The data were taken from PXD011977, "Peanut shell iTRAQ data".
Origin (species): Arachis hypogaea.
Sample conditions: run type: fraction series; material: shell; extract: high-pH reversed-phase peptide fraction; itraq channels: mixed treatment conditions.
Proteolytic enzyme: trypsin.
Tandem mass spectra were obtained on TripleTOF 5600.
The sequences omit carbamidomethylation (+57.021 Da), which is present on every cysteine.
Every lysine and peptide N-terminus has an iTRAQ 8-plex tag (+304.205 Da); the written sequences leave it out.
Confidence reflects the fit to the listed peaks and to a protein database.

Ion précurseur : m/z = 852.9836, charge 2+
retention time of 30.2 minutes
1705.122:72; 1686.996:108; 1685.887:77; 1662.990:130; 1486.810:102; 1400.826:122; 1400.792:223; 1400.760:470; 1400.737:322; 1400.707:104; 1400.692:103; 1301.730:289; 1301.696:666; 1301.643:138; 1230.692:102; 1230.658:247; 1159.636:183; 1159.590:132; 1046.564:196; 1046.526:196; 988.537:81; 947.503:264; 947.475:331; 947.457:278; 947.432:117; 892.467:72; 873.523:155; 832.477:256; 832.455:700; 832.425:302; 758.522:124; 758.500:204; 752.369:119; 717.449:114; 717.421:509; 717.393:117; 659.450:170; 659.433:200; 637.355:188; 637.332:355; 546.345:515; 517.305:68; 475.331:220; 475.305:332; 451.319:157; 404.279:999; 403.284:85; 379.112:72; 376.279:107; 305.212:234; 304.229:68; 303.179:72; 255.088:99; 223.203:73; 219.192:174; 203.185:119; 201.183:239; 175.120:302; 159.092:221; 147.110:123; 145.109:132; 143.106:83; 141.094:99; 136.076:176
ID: VAALVN(+0.98)DTVGTLAR (confidence 99%)
Modifications: deamidation on N6; Calculated monoisotopic mass: 1703.9725 Da; Matched intensity: 42%
Assigned peaks:
175.12  y1
517.31  y5
717.42  y7
832.46  y8
947.48  y9
1046.53  y10
1159.64  y11
1230.66  y12
1301.70  y13
404.28  b1
546.35  b3
659.43  b4
758.50  b5
873.52  b6
988.54  b7
376.28  a1
305.21  intact tag